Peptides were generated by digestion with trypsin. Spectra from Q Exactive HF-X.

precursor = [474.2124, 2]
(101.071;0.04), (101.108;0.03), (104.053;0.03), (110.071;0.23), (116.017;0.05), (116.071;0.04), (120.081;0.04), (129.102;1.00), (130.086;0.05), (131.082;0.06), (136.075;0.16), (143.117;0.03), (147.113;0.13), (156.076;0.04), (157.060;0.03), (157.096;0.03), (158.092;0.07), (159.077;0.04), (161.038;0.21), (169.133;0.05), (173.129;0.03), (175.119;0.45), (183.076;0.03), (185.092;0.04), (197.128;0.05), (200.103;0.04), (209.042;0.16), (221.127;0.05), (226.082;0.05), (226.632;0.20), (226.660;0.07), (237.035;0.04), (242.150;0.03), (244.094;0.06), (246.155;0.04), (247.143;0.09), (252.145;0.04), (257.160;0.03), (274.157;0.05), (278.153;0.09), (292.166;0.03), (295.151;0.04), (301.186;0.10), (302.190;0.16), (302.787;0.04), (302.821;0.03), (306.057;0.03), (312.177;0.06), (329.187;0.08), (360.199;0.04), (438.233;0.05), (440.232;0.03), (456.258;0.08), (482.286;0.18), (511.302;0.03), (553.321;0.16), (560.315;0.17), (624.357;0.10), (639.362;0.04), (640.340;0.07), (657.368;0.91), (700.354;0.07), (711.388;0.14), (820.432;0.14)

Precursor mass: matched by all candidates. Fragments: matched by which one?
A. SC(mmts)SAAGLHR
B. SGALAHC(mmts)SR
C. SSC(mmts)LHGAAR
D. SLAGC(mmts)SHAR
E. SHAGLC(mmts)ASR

A, that is, SC(mmts)SAAGLHR. Counting the matched b and y ions gives 7 for A, 2 for B, 3 for C, 3 for D and 1 for E.

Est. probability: 0.99
Assignments:
y1 175.119
y2 312.177
y4 482.286
y5 553.321
y6 624.357
y7 711.388
b2 237.035
y1-NH3 158.092
y2-NH3 295.151
b3-H2O 306.057
a2 209.042
internal-AAG 200.103
internal-AGL 242.150
immonium H 110.071